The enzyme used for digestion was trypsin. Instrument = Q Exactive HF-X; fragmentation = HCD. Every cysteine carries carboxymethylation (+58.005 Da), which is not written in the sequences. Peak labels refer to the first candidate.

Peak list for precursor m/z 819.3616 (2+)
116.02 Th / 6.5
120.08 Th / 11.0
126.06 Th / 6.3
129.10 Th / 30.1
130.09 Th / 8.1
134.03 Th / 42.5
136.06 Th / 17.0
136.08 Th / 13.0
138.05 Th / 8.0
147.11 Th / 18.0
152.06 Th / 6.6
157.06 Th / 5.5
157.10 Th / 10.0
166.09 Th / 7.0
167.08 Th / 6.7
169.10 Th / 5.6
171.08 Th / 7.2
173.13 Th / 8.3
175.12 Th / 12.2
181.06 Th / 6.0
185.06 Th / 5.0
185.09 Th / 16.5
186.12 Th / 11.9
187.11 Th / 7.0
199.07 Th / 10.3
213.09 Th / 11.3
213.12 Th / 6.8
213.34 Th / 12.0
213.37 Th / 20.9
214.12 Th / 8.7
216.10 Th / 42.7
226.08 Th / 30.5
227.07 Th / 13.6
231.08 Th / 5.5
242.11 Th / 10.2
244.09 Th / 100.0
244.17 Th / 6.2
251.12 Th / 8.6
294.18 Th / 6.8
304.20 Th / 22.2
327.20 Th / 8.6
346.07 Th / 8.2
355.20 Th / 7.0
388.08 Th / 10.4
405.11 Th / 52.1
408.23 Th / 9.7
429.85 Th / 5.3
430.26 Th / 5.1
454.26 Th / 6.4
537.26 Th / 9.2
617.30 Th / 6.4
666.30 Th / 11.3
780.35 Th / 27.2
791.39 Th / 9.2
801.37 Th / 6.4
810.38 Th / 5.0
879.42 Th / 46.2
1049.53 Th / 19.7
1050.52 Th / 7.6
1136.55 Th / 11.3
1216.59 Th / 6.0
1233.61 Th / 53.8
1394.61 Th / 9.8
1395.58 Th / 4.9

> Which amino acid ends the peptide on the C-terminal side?
Lysine, i.e. K.

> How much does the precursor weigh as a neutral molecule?
Subtract 1.00728 from the m/z and multiply the result by 2: 1636.709 Da.

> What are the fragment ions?
mz,ion
244.09,b2
1233.61,y11
405.11,b3
879.42,y7
216.10,a2
226.08,b2-H2O
129.10,y1-H2O
780.35,y6
1049.53,y9
147.11,y1
185.09,int PS
227.07,b2-NH3
186.12,int VN-CO
666.30,y5
1136.55,y10
120.08,imm F
388.08,b3-NH3
242.11,int PSG
157.10,int PS-CO
1394.61,y12
408.23,y3
537.26,y4
214.12,int VN
327.20,int IVN
130.09,y1-NH3
355.20,int PSGI
294.18,y2
167.08,int PS-H2O
617.30,y11++
454.26,int PSGIV
1216.59,y11-NH3

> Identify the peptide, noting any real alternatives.
NECPSGIVNEENFK
Chance of being right: 99%
Close rivals: -

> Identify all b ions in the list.
b2 and b3.